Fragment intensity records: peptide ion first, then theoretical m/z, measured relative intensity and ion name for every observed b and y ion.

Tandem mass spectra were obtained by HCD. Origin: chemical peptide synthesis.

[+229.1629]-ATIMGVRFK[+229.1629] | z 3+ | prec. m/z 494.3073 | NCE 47
[301.21:41] "b1+"
[376.28:100] "y1+"
[402.26:98] "b2+"
[515.34:63] "b3+"
[523.34:43] "y2+"
[646.38:23] "b4+"
[703.40:37] "b5+"
[802.47:5] "b6+"
[966.58:11] "y6+"

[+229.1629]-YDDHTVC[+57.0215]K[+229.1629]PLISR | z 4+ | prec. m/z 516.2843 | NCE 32
[175.12:11] "y1+"
[262.15:2] "y2+"
[293.19:4] "y5++"
[375.24:4] "y3+"
[380.68:45] "b4++"
[393.23:2] "b1+"
[431.20:35] "b5++"
[471.82:16] "y6++"
[480.62:10] "y10+++"
[480.73:4] "b6++"
[488.32:3] "y4+"
[493.26:16] "b8+++"
[508.26:47] "b2+"
[518.96:20] "y11+++"
[551.83:94] "y7++"
[557.30:5] "y12+++"
[560.75:5] "b7++"
[563.30:4] "b10+++"
[585.37:39] "y5+"
[601.00:2] "b11+++"
[601.37:100] "y8++"
[623.29:75] "b3+"
[630.01:11] "b12+++"
[651.89:99] "y9++"
[739.38:3] "b8++"
[760.35:12] "b4+"
[835.45:1] "y12++"
[861.39:1] "b5+"

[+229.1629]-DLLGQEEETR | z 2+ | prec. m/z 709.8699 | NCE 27
[175.12:24] "y1+"
[276.17:100] "y2+"
[345.20:41] "b1+"
[405.21:19] "y3+"
[458.28:23] "b2+"
[534.25:20] "y4+"
[571.37:32] "b3+"
[628.39:6] "b4+"
[663.29:4] "y5+"
[756.45:11] "b5+"
[791.35:3] "y6+"
[848.37:20] "y7+"
[885.49:15] "b6+"
[961.46:12] "y8+"
[1014.53:14] "b7+"
[1074.54:15] "y9+"
[1143.57:31] "b8+"
[1244.62:5] "b9+"

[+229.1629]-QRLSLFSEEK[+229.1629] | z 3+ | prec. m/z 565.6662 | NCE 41
[120.08:100] "Imm-F"
[253.16:2] "y2++"
[257.67:27] "b2++"
[314.21:5] "b3++"
[357.73:27] "b4++"
[358.23:36] "b1+"
[376.28:78] "y1+"
[414.27:12] "b5++"
[487.80:13] "b6++"
[505.32:66] "y2+"
[514.33:10] "b2+"
[531.32:13] "b7++"
[595.84:16] "b8++"
[627.41:5] "b3+"
[634.36:38] "y3+"
[660.36:9] "b9++"
[669.38:14] "y9++"
[714.45:12] "b4+"
[721.39:79] "y4+"
[827.53:13] "b5+"
[868.46:30] "y5+"
[974.60:9] "b6+"
[981.55:6] "y6+"
[1061.63:4] "b7+"
[1068.58:7] "y7+"
[1190.67:7] "b8+"
[1319.72:4] "b9+"

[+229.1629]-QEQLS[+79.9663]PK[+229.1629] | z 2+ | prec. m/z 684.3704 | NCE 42
[358.23:42] "b1+"
[376.28:32] "y1+"
[473.33:100] "y2+"
[487.27:46] "b2+"
[615.33:47] "b3+"
[728.41:16] "b4+"

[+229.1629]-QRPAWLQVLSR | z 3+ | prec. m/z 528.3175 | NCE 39
[175.12:62] "y1+"
[257.67:22] "b2++"
[262.15:10] "y2+"
[301.68:1] "y5++"
[341.71:7] "b4++"
[358.23:8] "b1+"
[375.24:15] "y3+"
[434.75:15] "b5++"
[474.30:29] "y4+"
[491.30:24] "b6++"
[514.33:6] "b2+"
[535.31:2] "y9++"
[555.32:100] "b7++"
[602.36:41] "y5+"
[604.86:49] "b8++"
[613.36:4] "y10++"
[661.40:18] "b9++"
[682.42:3] "b4+"
[704.92:13] "b10++"
[715.45:38] "y6+"
[868.50:3] "b5+"
[901.53:10] "y7+"
[972.56:2] "y8+"
[981.58:2] "b6+"
[1069.62:16] "y9+"
[1109.64:4] "b7+"
[1208.71:2] "b8+"

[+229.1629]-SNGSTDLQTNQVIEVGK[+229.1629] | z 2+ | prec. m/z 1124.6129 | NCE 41
[317.20:18] "b1+"
[376.28:15] "y1+"
[431.25:14] "b2+"
[433.30:27] "y2+"
[488.27:15] "b3+"
[532.37:16] "y3+"
[575.30:15] "b4+"
[661.41:10] "y4+"
[676.35:10] "b5+"
[774.49:6] "y5+"
[791.37:100] "b6+"
[904.46:20] "b7+"
[1032.52:14] "b8+"
[1133.56:2] "b9+"
[1247.61:6] "b10+"
[1375.67:2] "b11+"

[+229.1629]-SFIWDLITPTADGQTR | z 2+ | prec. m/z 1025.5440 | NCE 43
[175.12:19] "y1+"
[276.17:5] "y2+"
[317.20:55] "b1+"
[404.23:2] "y3+"
[461.25:100] "y4+"
[464.27:65] "b2+"
[530.28:1] "y10++"
[576.27:5] "y5+"
[577.35:28] "b3+"
[647.31:3] "y6+"
[763.43:5] "b4+"
[845.41:8] "y8+"
[878.46:37] "b5+"
[946.46:4] "y9+"
[991.55:8] "b6+"
[1059.54:3] "y10+"
[1104.63:2] "b7+"
[1172.63:8] "y11+"
[1287.65:2] "y12+"
[1473.73:1] "y13+"

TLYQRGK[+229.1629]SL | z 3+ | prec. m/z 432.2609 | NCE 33
[215.14:4] "b2+"
[395.26:2] "y5++"
[459.29:9] "y6++"
[540.82:100] "y7++"
[597.36:16] "y8++"
[633.41:3] "y4+"

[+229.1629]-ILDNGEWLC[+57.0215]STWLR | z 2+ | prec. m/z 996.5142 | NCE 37
[175.12:55] "y1+"
[288.20:8] "y2+"
[343.25:100] "b1+"
[456.34:34] "b2+"
[474.28:12] "y3+"
[571.37:99] "b3+"
[575.33:9] "y4+"
[662.36:14] "y5+"
[685.41:17] "b4+"
[742.43:11] "b5+"
[822.39:17] "y6+"
[871.47:68] "b6+"
[935.48:15] "y7+"
[1057.55:39] "b7+"
[1121.56:32] "y8+"
[1170.64:23] "b8+"
[1250.60:6] "y9+"
[1307.62:20] "y10+"
[1330.67:9] "b9+"
[1417.70:4] "b10+"
[1421.66:72] "y11+"
[1518.75:6] "b11+"
[1536.69:25] "y12+"
[1649.77:37] "y13+"
[1704.83:1] "b12+"
[1817.91:7] "b13+"

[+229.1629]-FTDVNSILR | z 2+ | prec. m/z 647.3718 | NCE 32
[175.12:66] "y1+"
[288.20:6] "y2+"
[377.24:25] "b1+"
[401.29:4] "y3+"
[478.29:7] "b2+"
[488.32:5] "y4+"
[593.31:100] "b3+"
[602.36:12] "y5+"
[692.38:21] "b4+"
[701.43:99] "y6+"
[806.42:20] "b5+"
[816.46:11] "y7+"
[893.46:44] "b6+"
[917.51:34] "y8+"
[1006.54:26] "b7+"
[1119.62:25] "b8+"

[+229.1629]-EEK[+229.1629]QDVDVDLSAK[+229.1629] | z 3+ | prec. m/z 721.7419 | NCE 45
[359.21:42] "b1+"
[376.28:58] "y1+"
[423.26:8] "b3++"
[447.31:40] "y2+"
[487.29:14] "b4++"
[488.26:38] "b2+"
[534.34:53] "y3+"
[544.80:100] "b5++"
[594.34:6] "b6++"
[647.43:45] "y4+"
[651.85:62] "b7++"
[701.38:5] "b8++"
[758.90:31] "b9++"
[762.46:19] "y5+"
[815.44:11] "b10++"
[845.51:6] "b3+"
[861.52:16] "y6+"
[973.57:3] "b4+"
[976.55:9] "y7+"
[1075.62:7] "y8+"
[1088.60:15] "b5+"
[1187.67:2] "b6+"
[1190.65:2] "y9+"
[1302.69:10] "b7+"
[1516.79:4] "b9+"